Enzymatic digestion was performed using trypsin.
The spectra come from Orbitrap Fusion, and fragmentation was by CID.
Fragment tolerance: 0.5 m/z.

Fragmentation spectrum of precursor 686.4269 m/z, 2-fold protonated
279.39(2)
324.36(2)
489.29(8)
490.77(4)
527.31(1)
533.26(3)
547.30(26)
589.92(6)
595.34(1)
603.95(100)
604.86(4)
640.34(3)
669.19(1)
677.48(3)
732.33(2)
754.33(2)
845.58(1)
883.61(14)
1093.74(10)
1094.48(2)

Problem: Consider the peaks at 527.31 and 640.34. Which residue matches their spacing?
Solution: The residue matching the gap of 113.03 is leucine or isoleucine (L/I), residue mass 113.08.

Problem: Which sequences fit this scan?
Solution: [TMT6plex]-ALIINEPLIF - 99%

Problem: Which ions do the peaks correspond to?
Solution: y4 at 489.29, b3 at 527.31, b4 at 640.34, precursor-H2O++ at 677.48, y6 at 732.33, b6 at 883.61, b8 at 1093.74

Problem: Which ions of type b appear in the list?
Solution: b3, b4, b6 and b8.

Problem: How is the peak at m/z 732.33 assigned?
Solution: The peak at m/z 732.33 is the ion y6, which here means the last 6 residues (NEPLIF), charge 1+.